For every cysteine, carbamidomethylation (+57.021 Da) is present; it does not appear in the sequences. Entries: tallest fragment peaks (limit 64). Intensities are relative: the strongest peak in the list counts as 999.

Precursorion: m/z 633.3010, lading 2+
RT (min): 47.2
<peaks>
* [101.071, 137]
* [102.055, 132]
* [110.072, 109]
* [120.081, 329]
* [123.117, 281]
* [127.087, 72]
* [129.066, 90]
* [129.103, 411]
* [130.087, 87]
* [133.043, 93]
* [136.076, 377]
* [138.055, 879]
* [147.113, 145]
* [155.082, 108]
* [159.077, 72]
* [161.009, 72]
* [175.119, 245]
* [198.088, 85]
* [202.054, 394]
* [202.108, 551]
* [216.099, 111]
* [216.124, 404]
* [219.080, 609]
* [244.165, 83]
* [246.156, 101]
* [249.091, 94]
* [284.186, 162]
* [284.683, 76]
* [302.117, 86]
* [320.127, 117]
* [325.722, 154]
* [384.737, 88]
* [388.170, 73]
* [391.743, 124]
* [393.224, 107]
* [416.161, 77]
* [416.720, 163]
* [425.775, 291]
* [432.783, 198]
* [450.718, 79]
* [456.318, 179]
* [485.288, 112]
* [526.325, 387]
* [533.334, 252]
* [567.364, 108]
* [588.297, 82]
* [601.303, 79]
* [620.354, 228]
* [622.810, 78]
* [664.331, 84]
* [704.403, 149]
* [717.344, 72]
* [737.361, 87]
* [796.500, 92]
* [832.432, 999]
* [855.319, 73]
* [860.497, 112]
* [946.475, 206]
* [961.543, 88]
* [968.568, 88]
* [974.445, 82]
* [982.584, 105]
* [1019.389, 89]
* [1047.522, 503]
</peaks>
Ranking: {"AM(+15.99)TNPDNLFAR": "99%"}
Modified residues: oxidation on M2 | Precursor error: +0.3 ppm | Explained intensity: 32% | Observed mass: 1264.587 Da | Stretches of unproven order: A1-M2, P5-D6, N7-L8
Matched peaks:
<peaks>
* [101.071, 137] = ?
* [102.055, 132] = ?
* [110.072, 109] = ?
* [120.081, 329] = Imm-F
* [123.117, 281] = ?
* [127.087, 72] = ?
* [129.066, 90] = ?
* [129.103, 411] = ?
* [130.087, 87] = ?
* [133.043, 93] = ?
* [136.076, 377] = ?
* [138.055, 879] = ?
* [147.113, 145] = ?
* [155.082, 108] = b2-CH4SO
* [159.077, 72] = ?
* [161.009, 72] = ?
* [175.119, 245] = y1
* [198.088, 85] = ?
* [202.054, 394] = ?
* [202.108, 551] = ?
* [216.099, 111] = ?
* [216.124, 404] = ?
* [219.080, 609] = b2
* [244.165, 83] = ?
* [246.156, 101] = y2
* [249.091, 94] = ?
* [284.186, 162] = ?
* [284.683, 76] = ?
* [302.117, 86] = b3-H2O
* [320.127, 117] = b3
* [325.722, 154] = ?
* [384.737, 88] = ?
* [388.170, 73] = ?
* [391.743, 124] = ?
* [393.224, 107] = y3
* [416.161, 77] = b4-H2O
* [416.720, 163] = y7++
* [425.775, 291] = ?
* [432.783, 198] = ?
* [450.718, 79] = ?
* [456.318, 179] = ?
* [485.288, 112] = ?
* [526.325, 387] = ?
* [533.334, 252] = ?
* [567.364, 108] = ?
* [588.297, 82] = ?
* [601.303, 79] = precursor-CH4SO++
* [620.354, 228] = y5
* [622.810, 78] = ?
* [664.331, 84] = ?
* [704.403, 149] = ?
* [717.344, 72] = ?
* [737.361, 87] = ?
* [796.500, 92] = ?
* [832.432, 999] = y7
* [855.319, 73] = ?
* [860.497, 112] = ?
* [946.475, 206] = y8
* [961.543, 88] = ?
* [968.568, 88] = ?
* [974.445, 82] = ?
* [982.584, 105] = ?
* [1019.389, 89] = ?
* [1047.522, 503] = y9
</peaks>
Further peaks fit a co-eluting peptide: KGDSSLEEQKAATQVTGVTM(+15.99)PLVK [z=4] - y1 at 147.113 | y4 at 456.318 | b6 at 588.297 | y6 at 704.403 | b7 at 717.344 | y8 at 860.497 | y9 at 961.543 | b9 at 974.445

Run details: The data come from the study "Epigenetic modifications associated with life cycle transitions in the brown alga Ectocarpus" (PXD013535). Sample organism: Ectocarpus siliculosus. Experimental condition: strain: Ec32; material: histones from isolated nuclei; extract: acid-extracted histones, SDS-PAGE gel band, protease digest. Proteins were proteolysed with trypsin. Acquisition: HCD on Q Exactive HF-X.